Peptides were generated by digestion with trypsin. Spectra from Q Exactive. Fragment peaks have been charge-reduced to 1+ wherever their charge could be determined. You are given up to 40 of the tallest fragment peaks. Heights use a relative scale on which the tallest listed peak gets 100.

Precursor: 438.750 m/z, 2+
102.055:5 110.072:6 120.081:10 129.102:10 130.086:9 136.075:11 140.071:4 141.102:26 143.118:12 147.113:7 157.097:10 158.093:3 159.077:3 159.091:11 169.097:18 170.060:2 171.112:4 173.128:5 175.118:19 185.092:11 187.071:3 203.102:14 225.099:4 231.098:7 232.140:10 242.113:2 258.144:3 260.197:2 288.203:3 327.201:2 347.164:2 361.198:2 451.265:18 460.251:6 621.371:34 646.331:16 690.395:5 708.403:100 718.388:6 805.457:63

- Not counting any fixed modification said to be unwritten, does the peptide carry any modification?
  Modifications to report: none.

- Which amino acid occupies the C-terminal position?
  R, arginine.

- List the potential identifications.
  APSGLYLR (firm, 99%)

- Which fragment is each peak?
    175.118 y1 +R
  288.203 y2 +L
  451.265 y3 +Y
  621.371 y5 +GL
  708.403 y6 +S
  805.457 y7 +P
  169.097 b2 +AP
  158.093 y1-NH3
  690.395 y6-H2O
  141.102 a2
  143.118 internal GL-CO
  157.097 internal PS-CO
  171.112 internal GL
  185.092 internal PS
  242.113 internal PSG
  258.144 internal SGL
  136.075 Y immonium